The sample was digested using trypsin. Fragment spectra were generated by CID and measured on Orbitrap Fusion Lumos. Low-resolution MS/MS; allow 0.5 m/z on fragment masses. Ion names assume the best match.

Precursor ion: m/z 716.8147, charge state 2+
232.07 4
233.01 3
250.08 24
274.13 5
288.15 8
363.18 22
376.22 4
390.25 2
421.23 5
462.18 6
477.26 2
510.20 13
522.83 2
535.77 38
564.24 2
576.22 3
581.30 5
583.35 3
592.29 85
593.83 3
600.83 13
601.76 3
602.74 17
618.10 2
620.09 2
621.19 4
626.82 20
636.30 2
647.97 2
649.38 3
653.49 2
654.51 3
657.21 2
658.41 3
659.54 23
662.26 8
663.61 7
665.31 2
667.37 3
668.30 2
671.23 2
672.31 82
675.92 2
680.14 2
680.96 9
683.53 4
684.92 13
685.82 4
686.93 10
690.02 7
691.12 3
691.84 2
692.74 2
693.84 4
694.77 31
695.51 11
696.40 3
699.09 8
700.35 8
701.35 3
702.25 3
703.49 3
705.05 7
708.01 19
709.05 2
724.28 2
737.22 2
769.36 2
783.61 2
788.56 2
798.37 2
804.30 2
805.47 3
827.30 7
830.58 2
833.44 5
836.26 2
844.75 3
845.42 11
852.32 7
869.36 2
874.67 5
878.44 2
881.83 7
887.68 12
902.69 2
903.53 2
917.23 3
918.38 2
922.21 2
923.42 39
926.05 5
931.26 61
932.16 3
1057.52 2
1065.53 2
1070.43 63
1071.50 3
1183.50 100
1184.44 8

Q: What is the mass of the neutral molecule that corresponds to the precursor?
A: Subtract 1.00728 from the m/z and multiply the result by 2: 1431.615 Da.

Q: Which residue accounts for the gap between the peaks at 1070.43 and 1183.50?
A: Difference 113.07, in line with leucine or isoleucine (L/I) (residue mass 113.08).

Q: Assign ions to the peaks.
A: 250.08 y2 +C[Carbamidomethyl]A; 363.18 y3 +L; 510.20 y4 +F; 581.30 y5 +A; 869.36 y7 +C[Carbamidomethyl]Q; 477.26 b2 +[TMT6plex]-C[Carbamidomethyl]S; 564.24 b3 +S; 724.28 b4 +C[Carbamidomethyl]; 923.42 b6 +QA; 1070.43 b7 +F; 1183.50 b8 +L; 232.07 y2-H2O; 708.01 precursor-H2O 2+; 1071.50 b7 isotope; 1184.44 b8 isotope

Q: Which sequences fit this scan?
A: [TMT6plex]-C[Carbamidomethyl]SSC[Carbamidomethyl]QAFLC[Carbamidomethyl]A
Certainty: secure, 99%
Not ruled out: none close

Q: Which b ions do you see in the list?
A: b2, b3, b4, b6, b7 and b8.